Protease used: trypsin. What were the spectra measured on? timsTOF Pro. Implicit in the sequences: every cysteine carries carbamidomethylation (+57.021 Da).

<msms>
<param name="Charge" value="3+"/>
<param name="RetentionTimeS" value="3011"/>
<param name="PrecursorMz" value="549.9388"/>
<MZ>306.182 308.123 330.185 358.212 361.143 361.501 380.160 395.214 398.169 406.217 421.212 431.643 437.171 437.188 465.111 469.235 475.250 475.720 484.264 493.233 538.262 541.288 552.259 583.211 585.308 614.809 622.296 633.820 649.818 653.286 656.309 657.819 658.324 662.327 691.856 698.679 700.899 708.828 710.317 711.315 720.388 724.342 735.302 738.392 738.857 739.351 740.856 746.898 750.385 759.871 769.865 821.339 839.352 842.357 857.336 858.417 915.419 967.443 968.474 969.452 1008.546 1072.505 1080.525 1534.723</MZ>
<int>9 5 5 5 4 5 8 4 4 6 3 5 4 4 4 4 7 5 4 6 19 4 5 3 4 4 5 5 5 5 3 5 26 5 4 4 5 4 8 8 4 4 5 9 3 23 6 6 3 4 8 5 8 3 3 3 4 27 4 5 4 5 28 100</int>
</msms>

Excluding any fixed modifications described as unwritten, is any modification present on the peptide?
No.

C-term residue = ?
Arginine, R.

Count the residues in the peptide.
Number of residues: 14.

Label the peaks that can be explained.
y4 538.262; y5 +D 653.286; y6 +G 710.317; y7 +E 839.352; y8 +K 967.443; y9 +I 1080.525; y11++ +SF 657.819; y12++ +Y 739.351; y12+++ 493.233; y13 +G 1534.723; b4 421.212; y7-H2O 821.339; y8-NH3++ 475.720; a3 306.182; GYS internal 308.123; YSF-H2O internal 380.160; YSF internal 398.169

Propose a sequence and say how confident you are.
IGYSFIKEGDAYER - 99%